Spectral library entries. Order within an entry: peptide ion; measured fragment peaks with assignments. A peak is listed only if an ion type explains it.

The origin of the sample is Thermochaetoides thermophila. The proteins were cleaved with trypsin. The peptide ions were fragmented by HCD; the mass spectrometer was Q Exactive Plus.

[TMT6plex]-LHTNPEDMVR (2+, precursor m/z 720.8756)
110.071 12.8% (imm(H))
158.092 6.6% (y1-17)
175.119 58.5% (y1)
230.169 100.0% (cleaved tag)
257.160 8.4% (y2-17)
315.258 47.0% (a1)
342.128 14.6% (internal-PED)
343.253 72.6% (b1)
405.226 90.8% (y3)
452.315 9.8% (a2)
461.252 6.4% (b6^2)
480.311 41.0% (b2)
518.765 69.9% (b7^2)
520.253 28.0% (y4)
549.754 14.7% (y9^2)
581.359 13.3% (b3)
584.287 8.9% (b8^2)
667.406 6.7% (a4)
677.390 7.5% (b4-18)
695.402 50.7% (b4)
711.869 25.1% (prec-18^2)
712.371 35.8% (prec-18^2 M+1)
746.348 35.3% (y6)
843.365 11.2% (y7-17)
860.389 29.1% (y7)
893.500 7.4% (a6)
921.500 11.5% (b6)
961.439 61.2% (y8)
1036.524 54.7% (b7)
1098.497 89.1% (y9)
1167.561 12.9% (b8)
ID confidence: almost certain

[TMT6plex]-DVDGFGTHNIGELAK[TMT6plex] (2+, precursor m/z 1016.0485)
110.070 9.6% (imm(H))
230.169 64.5% (cleaved tag)
345.196 30.0% (b1)
376.274 63.8% (y1)
416.269 10.7% (a2)
444.265 14.0% (b2)
447.311 31.3% (y2)
559.291 100.0% (b3)
560.396 25.9% (y3)
586.781 8.1% (b9^2)
616.313 16.3% (b4)
643.321 8.5% (b10^2)
689.438 9.1% (y4)
735.386 14.4% (a5)
736.909 11.2% (y12^2)
746.459 69.5% (y5)
763.380 27.2% (b5)
794.420 8.6% (y13^2)
820.399 18.0% (b6)
843.950 12.8% (y14^2)
859.539 28.8% (y6)
893.452 13.5% (a7)
921.445 22.5% (b7)
973.586 33.0% (y7)
1007.041 42.0% (prec-18^2)
1007.541 79.0% (prec-17^2)
1030.511 17.7% (a8)
1040.505 9.5% (b8-18)
1058.512 23.7% (b8)
1110.644 29.9% (y8)
1144.554 8.3% (a9)
1172.553 32.3% (b9)
1211.689 12.0% (y9)
1257.640 7.8% (a10)
1268.712 19.3% (y10)
1285.638 18.4% (b10)
1471.697 13.2% (b12)
1584.771 7.4% (b13)
1587.833 7.3% (y13)
ID confidence: almost certain

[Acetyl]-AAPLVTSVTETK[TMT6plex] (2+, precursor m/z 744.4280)
169.097 2.8% (internal-AP)
183.149 23.2% (internal-PL-28)
185.092 2.8% (b2)
201.123 3.8% (internal-VT)
211.144 37.2% (internal-PL)
230.170 18.0% (cleaved tag)
254.149 3.6% (a3)
282.144 53.8% (b3)
282.180 5.2% (internal-APL)
310.211 23.3% (internal-PLV)
367.233 14.4% (a4)
376.275 25.7% (y1)
381.249 3.2% (internal-APLV)
395.228 50.8% (b4)
411.259 14.6% (internal-PLVT)
466.301 2.8% (a5)
477.322 42.8% (y2)
494.296 26.9% (b5)
498.289 2.5% (internal-PLVTS)
577.332 3.3% (b6-18)
588.353 3.3% (y3-18)
595.344 5.8% (b6)
606.365 27.8% (y3)
643.383 2.5% (y10-18^2)
689.402 4.5% (y4-18)
707.412 100.0% (y4)
806.481 30.9% (y5)
875.505 5.6% (y6-18)
893.512 50.6% (y6)
976.549 10.1% (y7-18)
994.560 96.2% (y7)
1075.619 2.9% (y8-18)
1093.628 22.4% (y8)
1206.713 4.0% (y9)
ID confidence: almost certain